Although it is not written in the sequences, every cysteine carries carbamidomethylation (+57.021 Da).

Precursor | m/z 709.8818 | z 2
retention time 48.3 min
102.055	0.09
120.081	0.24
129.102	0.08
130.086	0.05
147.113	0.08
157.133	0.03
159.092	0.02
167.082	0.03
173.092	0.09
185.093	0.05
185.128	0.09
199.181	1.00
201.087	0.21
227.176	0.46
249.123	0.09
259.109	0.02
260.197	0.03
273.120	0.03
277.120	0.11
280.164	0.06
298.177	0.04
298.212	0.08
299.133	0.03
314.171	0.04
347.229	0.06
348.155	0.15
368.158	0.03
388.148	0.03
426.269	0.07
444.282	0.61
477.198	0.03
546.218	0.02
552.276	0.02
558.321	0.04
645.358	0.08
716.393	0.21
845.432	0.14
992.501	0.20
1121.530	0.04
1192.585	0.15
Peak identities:
m/z 147.113: y(1)
m/z 260.197: y(2)
m/z 347.229: y(3)
m/z 444.282: y(4)
m/z 558.321: y(5)
m/z 645.358: y(6)
m/z 716.393: y(7)
m/z 845.432: y(8)
m/z 992.501: y(9)
m/z 1192.585: y(11)
m/z 227.176: b(2)
m/z 298.212: b(3)
m/z 129.102: y(1)-18
m/z 130.086: y(1)-17
m/z 426.269: y(4)-18
m/z 314.171: y(6)-18^2
m/z 552.276: y(10)-18^2
m/z 199.181: a(2)
m/z 157.133: int. IA-28
m/z 167.082: int. PS-18
m/z 173.092: int. AE-28
m/z 185.093: int. PS
m/z 185.128: int. IA
m/z 201.087: int. AE
m/z 249.123: int. EF-28
m/z 259.109: int. EF-18
m/z 273.120: int. ASN
m/z 277.120: int. EF
m/z 280.164: int. PSI-18
m/z 298.177: int. PSI
m/z 299.133: int. SNP
m/z 348.155: int. AEF
m/z 477.198: int. AEFE
m/z 102.055: immonium E
m/z 120.081: immonium F
Rank 1: LIAEFEASNPSIK, probability 99%
Elemental formula: C64H103N15O21 | Calculated mass: 1417.7453 Da | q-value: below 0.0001 | Neutral mass: 1417.749 Da | Order not shown by the fragments: none

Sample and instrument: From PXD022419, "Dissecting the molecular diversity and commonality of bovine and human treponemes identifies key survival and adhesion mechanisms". The sample: material: cell pellet. Digested with trypsin. Acquisition was done on Q Exactive.